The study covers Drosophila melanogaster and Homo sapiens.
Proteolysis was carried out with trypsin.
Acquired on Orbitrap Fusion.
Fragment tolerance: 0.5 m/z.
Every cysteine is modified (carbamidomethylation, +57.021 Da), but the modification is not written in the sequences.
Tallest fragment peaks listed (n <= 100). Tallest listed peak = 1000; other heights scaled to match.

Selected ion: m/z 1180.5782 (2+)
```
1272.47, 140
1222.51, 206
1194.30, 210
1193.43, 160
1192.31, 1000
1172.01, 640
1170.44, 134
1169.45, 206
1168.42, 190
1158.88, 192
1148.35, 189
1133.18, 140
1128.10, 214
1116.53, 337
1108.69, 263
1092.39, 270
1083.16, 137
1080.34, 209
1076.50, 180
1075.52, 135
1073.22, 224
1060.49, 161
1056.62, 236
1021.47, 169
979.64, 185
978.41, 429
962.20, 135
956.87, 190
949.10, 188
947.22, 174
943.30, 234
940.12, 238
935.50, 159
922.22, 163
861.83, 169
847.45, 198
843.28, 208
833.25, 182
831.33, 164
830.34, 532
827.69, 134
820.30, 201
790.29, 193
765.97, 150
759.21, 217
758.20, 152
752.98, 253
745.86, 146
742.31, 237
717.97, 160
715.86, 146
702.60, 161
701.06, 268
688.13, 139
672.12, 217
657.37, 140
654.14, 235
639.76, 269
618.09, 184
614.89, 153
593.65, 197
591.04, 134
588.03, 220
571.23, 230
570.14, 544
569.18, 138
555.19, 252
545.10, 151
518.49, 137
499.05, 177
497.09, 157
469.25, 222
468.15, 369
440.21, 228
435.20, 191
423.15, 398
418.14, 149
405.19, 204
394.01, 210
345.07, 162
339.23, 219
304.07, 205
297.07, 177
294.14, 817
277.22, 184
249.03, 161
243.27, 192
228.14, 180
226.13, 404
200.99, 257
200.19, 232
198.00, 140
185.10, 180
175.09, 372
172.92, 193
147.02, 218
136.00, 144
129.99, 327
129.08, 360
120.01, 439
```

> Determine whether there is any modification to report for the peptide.
No, none.

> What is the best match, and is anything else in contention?
TFLSEREDLTPQIEMFEFK
Match probability: 0.99
Other candidates: n/a

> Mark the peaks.
- y1, 147.02
- y2, 294.14
- y3, 423.15
- y4, 570.14
- y6, 830.34
- y7, 943.30
- y9, 1168.42
- y17++, 1056.62
- b2, 249.03
- b8, 978.41
- y1-H2O, 129.08
- y3-H2O, 405.19
- F immonium, 120.01
- y4 13C, 571.23
- y6 13C, 831.33